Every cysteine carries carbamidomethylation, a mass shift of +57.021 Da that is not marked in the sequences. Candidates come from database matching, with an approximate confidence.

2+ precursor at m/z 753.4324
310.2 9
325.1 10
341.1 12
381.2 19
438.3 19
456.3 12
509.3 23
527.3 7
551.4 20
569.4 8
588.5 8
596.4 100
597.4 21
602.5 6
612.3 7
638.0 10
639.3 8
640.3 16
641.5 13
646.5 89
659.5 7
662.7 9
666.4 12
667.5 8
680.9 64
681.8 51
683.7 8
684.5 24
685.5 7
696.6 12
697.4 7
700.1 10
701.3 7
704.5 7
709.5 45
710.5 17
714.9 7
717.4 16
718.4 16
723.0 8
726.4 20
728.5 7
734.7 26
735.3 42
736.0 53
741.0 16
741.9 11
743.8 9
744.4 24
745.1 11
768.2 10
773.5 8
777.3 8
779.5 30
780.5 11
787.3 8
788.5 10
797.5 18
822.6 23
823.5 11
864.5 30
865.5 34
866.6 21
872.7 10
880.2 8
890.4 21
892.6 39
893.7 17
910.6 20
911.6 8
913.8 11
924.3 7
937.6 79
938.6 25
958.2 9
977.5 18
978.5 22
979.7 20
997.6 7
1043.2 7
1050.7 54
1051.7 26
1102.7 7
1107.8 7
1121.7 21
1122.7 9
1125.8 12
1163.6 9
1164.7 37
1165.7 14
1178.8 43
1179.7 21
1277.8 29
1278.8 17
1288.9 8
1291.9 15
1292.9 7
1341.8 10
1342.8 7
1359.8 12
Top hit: LTIGALDLISQYAK, 0.99
Mods: none | Calculated monoisotopic mass: 1504.8501 Da | Mass error: +0.1 ppm | Bond coverage: 12 of 13 | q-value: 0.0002 | From protein: 60S ribosome subunit biogenesis protein NIP7 homolog (CHLRE_12g528900v5, A8J593) | Measured neutral mass: 1504.850 Da
Marked peaks:
596.4 y5
646.5 y12^2+
937.6 y8
1050.7 y9
709.5 y6
1178.8 y11
892.6 b9-18
779.5 b8-18
1051.7 y9 isotope
938.6 y8 isotope
744.4 prec-18^2+
684.5 b7
509.3 y4
822.6 y7
1121.7 y10
1179.7 y11 isotope
597.4 y5 isotope
910.6 b9
551.4 b6-18
381.2 y3
438.3 b5-18
797.5 b8
893.7 b9-18 isotope
710.5 y6 isotope
1291.9 y12
1359.8 b13
456.3 b5
666.4 b7-18
1125.8 b11
780.5 b8-18 isotope
823.5 y7 isotope
1341.8 b13-18
1122.7 y10 isotope
310.2 b3-18
569.4 b6
911.6 b9 isotope
1288.9 b12
1107.8 b11-18
1292.9 y12 isotope
997.6 b10
685.5 b7 isotope

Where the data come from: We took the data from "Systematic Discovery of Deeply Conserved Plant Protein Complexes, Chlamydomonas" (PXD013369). Source organism: Chlamydomonas reinhardtii. Recorded for this sample: run type: fraction series; strain: UTEX 2337 (cell wall-less); material: whole cells; extract: nuclear extract (CelLytic PN kit); method: size exclusion fractionation (BioSep-SEC-s4000), Orbitrap Fusion; fraction: 27. The digestion used trypsin. Fragment tolerance: 0.5 m/z.